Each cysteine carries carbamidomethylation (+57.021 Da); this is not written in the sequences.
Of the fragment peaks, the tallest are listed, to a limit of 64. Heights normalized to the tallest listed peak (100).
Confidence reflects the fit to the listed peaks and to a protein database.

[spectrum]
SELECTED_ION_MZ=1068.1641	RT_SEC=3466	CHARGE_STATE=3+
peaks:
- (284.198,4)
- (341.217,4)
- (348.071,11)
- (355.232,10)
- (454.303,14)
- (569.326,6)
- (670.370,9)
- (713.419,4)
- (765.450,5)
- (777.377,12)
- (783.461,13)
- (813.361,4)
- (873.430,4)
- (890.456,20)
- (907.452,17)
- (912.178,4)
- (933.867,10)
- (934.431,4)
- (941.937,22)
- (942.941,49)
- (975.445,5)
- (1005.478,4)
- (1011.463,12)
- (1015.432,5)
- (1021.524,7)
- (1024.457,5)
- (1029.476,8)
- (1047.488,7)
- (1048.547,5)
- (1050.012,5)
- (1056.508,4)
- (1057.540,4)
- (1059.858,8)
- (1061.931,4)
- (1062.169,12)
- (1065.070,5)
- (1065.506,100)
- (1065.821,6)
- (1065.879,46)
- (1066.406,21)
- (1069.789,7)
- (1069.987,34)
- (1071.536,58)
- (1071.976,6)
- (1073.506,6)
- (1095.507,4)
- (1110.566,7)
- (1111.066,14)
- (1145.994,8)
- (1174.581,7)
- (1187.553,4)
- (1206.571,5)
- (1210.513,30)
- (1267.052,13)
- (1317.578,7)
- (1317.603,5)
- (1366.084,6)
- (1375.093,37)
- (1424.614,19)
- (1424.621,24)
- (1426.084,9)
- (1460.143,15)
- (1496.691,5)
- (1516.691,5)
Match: VAIAVDTIEDCTISAMEEDEPETAQHVTK, probability 0.90
PTMs: only the fixed ones | Chemical formula: C133H216N34O53S2 | Calculated monoisotopic mass: 3201.4693 Da | Mass error: +0.4 ppm | Explained intensity: 29% | Bond coverage: 9 of 28 | Neutral mass: 3201.470 Da | Order not fixed by the main ion series: V1-A2, D10-C11, T12-K29
Fragment ions: b3 at 284.198 | b4 at 355.232 | b5 at 454.303 | b6 at 569.326 | b7 at 670.370 | b8-H2O at 765.450 | b8 at 783.461 | y14-H2O^2 at 813.361 | y27^3 at 1011.463 | precursor-H2O^3 at 1062.169 | y20^2 at 1145.994 | b11 at 1187.553 | y21^2 at 1210.513 | y22^2 at 1267.052 | y23^2 at 1317.578 | y24-H2O^2 at 1366.084 | y24^2 at 1375.093 | y25^2 at 1424.621 | y26^2 at 1460.143 | y27^2 at 1516.691

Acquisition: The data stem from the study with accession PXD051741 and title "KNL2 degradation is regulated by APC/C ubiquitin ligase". Sample species: Arabidopsis thaliana. Recorded for this sample: extract: IgG bead affinity purification, in-gel tryptic digest. Digestion enzyme: trypsin. Spectra from maXis.